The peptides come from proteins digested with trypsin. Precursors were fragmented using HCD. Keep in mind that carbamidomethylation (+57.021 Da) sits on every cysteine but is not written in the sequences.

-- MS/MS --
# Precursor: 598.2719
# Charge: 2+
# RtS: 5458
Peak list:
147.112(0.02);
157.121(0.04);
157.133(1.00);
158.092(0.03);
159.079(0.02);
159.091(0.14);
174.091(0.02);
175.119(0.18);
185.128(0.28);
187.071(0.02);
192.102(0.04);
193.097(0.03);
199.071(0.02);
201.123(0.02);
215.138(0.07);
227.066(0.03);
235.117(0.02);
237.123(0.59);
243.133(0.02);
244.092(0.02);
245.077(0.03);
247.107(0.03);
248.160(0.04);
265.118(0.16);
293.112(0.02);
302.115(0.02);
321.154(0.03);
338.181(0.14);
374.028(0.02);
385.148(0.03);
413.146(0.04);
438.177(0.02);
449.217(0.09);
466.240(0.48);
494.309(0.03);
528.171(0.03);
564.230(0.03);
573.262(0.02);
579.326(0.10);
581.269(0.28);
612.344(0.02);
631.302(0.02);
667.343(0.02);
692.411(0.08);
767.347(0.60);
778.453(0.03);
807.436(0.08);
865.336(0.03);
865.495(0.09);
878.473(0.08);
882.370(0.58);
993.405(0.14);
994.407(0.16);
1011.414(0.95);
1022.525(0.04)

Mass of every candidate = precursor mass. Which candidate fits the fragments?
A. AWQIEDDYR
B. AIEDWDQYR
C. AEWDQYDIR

B fits best. A count of matched b and y ions gives 2 for A, 8 for B and 1 for C.

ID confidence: secure
Assigned peaks:
  175.12 y1
  338.18 y2
  466.24 y3
  581.27 y4
  767.35 y5
  882.37 y6
  1011.41 y7
  185.13 b2
  158.09 y1-NH3
  321.15 y2-NH3
  449.22 y3-NH3
  993.41 y7-H2O
  157.13 a2
  215.14 internal IE-CO
  227.07 internal ED-H2O
  243.13 internal IE
  244.09 internal DQ
  245.08 internal ED
  302.12 internal DW
  159.09 W immonium
  994.41 y7-H2O 13C